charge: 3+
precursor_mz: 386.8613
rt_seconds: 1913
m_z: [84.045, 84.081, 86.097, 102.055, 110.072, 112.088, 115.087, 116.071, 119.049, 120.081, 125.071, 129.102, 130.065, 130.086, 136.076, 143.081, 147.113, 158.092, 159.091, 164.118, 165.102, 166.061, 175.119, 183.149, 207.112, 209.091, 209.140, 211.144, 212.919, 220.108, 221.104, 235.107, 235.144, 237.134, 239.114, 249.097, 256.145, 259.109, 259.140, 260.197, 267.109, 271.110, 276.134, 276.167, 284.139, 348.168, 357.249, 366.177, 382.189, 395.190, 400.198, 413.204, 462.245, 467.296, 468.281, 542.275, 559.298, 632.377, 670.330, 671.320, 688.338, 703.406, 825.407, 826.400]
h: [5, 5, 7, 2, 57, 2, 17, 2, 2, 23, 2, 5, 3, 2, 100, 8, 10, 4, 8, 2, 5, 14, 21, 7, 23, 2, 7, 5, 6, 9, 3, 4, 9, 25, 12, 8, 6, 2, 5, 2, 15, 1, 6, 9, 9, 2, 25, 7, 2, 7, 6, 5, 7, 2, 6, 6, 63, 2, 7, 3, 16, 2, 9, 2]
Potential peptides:
- AYVHEPWTR - high
Chemical formula: C54H75N15O14; Monoisotopic mass: 1157.5618 Da; Precursor error: +0.2 ppm; Explained intensity: 69%; Bond coverage: 7 of 8
Peak labels:
* 175.119 = y1
* 276.167 = y2
* 462.245 = y3
* 559.298 = y4
* 688.338 = y5
* 825.407 = y6
* 413.204 = y6^2+
* 235.107 = b2
* 158.092 = y1-NH3
* 259.140 = y2-NH3
* 542.275 = y4-NH3
* 670.330 = y5-H2O
* 671.320 = y5-NH3
* 207.112 = a2
* 209.140 = VH-CO internal
* 237.134 = VH internal
* 239.114 = HE-CO internal
* 249.097 = HE-H2O internal
* 256.145 = PW-CO internal
* 267.109 = HE internal
* 284.139 = PW internal
* 348.168 = VHE-H2O internal
* 366.177 = VHE internal
* 400.198 = YVH internal
* 84.045 = imm(E-H2O)
* 102.055 = imm(E)
* 110.072 = imm(H)
* 112.088 = imm(R-NH3)
* 136.076 = imm(Y)
* 159.091 = imm(W)

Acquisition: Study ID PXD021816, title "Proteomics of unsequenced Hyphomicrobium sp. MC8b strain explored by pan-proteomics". The sample material stems from Hyphomicrobium sp. MC8b. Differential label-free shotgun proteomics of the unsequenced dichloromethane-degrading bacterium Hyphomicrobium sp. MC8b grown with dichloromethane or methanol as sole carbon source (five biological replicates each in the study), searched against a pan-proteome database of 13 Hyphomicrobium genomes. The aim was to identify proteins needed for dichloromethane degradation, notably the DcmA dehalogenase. Cell pellets lysed in LDS buffer with bead beating; short SDS-PAGE, single gel band in-gel trypsin digestion; nanoLC C18 90-min gradient on Q Exactive HF, Top20 data-dependent HCD, label-free quantification. Sample conditions: strain: MC8b; material: cells; medium: mineral minimal medium; time: exponential phase; genome: PRJEB40967. For digestion, trypsin was used. The instrument used was Q Exactive HF.